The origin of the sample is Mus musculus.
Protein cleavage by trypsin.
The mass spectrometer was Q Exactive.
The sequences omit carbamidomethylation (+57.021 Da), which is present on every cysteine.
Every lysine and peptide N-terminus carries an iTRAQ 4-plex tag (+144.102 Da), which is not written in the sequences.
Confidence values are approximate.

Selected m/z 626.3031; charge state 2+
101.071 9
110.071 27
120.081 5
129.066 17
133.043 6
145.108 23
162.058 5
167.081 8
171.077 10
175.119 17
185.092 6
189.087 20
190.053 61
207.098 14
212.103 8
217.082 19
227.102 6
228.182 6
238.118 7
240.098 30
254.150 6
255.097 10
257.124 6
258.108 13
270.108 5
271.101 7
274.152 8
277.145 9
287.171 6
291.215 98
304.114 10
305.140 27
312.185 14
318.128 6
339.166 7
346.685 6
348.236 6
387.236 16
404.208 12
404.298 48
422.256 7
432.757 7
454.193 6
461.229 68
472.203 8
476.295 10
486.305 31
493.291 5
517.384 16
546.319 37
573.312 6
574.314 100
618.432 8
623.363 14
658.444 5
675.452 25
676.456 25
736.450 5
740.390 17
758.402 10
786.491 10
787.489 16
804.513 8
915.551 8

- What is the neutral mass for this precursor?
  1250.592 Da, from (m/z − 1.00728) × 2.

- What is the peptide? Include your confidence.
  CVGLPSATDTS (99%)

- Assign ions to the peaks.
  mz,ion
133.043,imm. C(cam)
145.108,whole tag
189.087,y2-H2O
207.098,y2
277.145,a1
304.114,y3-H2O
305.140,b1
318.128,int. TDT
404.208,b2
461.229,b3
472.203,int. PSATD
546.319,a4
574.314,b4
740.390,b6-H2O
758.402,b6